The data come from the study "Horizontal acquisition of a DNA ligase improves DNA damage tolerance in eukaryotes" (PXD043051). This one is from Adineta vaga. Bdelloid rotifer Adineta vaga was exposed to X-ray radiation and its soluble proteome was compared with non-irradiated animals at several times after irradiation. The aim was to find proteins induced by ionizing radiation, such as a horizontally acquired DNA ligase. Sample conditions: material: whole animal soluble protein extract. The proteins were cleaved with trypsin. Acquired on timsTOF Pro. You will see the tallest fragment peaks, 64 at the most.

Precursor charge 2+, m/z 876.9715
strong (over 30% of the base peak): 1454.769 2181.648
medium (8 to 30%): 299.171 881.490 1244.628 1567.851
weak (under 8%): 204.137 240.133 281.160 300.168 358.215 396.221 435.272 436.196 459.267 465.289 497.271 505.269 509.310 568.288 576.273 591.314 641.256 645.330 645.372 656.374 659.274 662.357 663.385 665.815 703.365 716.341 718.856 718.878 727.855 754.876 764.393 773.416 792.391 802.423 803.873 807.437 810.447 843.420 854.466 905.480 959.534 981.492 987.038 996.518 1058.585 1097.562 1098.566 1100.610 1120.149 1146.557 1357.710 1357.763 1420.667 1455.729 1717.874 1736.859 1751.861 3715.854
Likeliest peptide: NAIPIFTDAFLDLFR
Match confidence: 0.99
Competing matches: nothing close
Modifications: none; Formula: C84H125N19O22; Theoretical neutral mass: 1751.9247 Da; Precursor mass error: +2.2 ppm; Explained intensity: 65%; Observed mass: 1751.928 Da
Explained peaks: [(281.160, "b3-H2O"), (299.171, "b3"), (358.215, "internal-PIF"), (396.221, "b4"), (435.272, "y3"), (509.310, "b5"), (645.372, "y5-H2O"), (656.374, "b6"), (663.385, "y5"), (718.878, "y12-H2O(2+)"), (810.447, "y6"), (881.490, "y7"), (996.518, "y8"), (1097.562, "y9"), (1098.566, "y9 iso1"), (1244.628, "y10"), (1357.710, "y11"), (1454.769, "y12"), (1567.851, "y13")]